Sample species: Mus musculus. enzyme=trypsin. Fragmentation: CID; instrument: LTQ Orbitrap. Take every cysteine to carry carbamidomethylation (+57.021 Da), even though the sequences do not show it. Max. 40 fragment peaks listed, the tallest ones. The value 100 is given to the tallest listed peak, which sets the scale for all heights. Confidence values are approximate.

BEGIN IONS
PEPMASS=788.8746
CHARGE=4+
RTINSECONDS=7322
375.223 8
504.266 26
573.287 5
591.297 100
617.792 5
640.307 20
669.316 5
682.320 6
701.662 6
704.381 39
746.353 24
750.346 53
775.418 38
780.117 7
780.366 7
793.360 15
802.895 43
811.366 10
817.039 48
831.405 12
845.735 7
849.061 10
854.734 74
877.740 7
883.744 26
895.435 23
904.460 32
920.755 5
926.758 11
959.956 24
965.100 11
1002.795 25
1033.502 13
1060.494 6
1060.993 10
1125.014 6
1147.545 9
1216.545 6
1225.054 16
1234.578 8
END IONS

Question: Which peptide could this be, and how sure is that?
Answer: RPYADESLHFFQIGQESNEEAISEDLK
Estimated confidence: confident
Lower-ranked matches: none found

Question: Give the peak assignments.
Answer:
- y(5)+, 591.297
- b(22)+++, 854.734
- b(19)+++, 750.346
- b(21)+++, 817.039
- b(13)++, 802.895
- y(6)+, 704.381
- y(7)+, 775.418
- y(8)+, 904.460
- y(4)+, 504.266
- b(23)+++, 883.744
- b(26)+++, 1002.795
- b(16)++, 959.956
- b(12)++, 746.353
- b(15)++, 895.435
- b(16)+++, 640.307
- b(21)++, 1225.054
- b(20)+++, 793.360
- y(9)+, 1033.502
- b(14)++, 831.405
- b(25)+++, 965.100
- b(24)+++, 926.758
- b(18)++ isotope, 1060.993
- y(10)+, 1147.545
- y(11)+, 1234.578
- y(3)+, 375.223
- b(18)++, 1060.494
- b(11)++, 682.320
- b(19)++, 1125.014
- b(21)-NH3++, 1216.545
- b(17)+++, 669.316
- y(11)++, 617.792
- y(5)-H2O+, 573.287

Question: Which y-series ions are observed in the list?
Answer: y3, y4, y5, y6, y7, y8, y9, y10 and y11.

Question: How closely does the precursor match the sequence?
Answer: The error is -1.3 ppm, given a calculated m/z of 788.8756.

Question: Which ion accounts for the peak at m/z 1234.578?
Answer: That peak, m/z 1234.578, is y(11)+: the last 11 residues (SNEEAISEDLK), charge 1+.

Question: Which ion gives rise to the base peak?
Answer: Peak at m/z 591.297, assigned y(5)+: the last 5 residues (SEDLK), charge 1+.